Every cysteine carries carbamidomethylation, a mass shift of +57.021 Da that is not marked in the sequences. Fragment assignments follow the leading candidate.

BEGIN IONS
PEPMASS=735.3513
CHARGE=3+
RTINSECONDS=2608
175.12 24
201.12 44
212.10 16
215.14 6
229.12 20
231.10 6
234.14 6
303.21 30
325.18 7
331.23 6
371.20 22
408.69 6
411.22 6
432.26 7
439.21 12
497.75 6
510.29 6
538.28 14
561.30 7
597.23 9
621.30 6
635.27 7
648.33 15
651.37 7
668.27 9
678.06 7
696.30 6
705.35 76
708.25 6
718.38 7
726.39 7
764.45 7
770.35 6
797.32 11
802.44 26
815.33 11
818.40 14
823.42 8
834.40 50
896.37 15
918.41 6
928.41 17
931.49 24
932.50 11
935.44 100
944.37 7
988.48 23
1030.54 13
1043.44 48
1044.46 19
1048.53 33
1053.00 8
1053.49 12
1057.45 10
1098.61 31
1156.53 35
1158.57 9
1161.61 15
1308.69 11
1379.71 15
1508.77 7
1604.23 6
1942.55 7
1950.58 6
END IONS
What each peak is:
935.44,y(8)
705.35,y(6)
834.40,y(7)
1043.44,b(10)
201.12,a(2)
1156.53,b(11)
1048.53,y(9)
303.21,y(2)
175.12,y(1)
988.48,y(18)^2+
229.12,b(2)
1044.46,y(19)-17^2+
1161.61,y(10)
1379.71,y(12)
896.37,b(9)
648.33,y(5)
1308.69,y(11)
823.42,y(14)^2+
1053.00,y(19)^2+
561.30,y(4)
1508.77,y(13)
432.26,y(3)
918.41,y(8)-17
696.30,b(7)
231.10,int TE
408.69,y(7)-18^2+
215.14,int LT
Call: VEGTDGHEAFLLTEGSEEKR (confident, 99%)
Modifications: none
Chemical formula: C93H146N26O36
Theoretical neutral mass: 2203.0393 Da
Intensity explained: 62%
Backbone bonds with an ion: 16 of 19
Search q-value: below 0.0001
Observed mass: 2203.032 Da

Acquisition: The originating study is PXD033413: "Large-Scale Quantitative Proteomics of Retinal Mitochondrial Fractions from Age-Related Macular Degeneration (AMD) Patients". The material is from Homo sapiens. Recorded for this sample: material: retinal pigment epithelium, organelle-enriched fraction; clinical group: early AMD (Minnesota Grading System stage 2). Proteolysis was carried out with trypsin. Spectra were acquired on Orbitrap Fusion Lumos.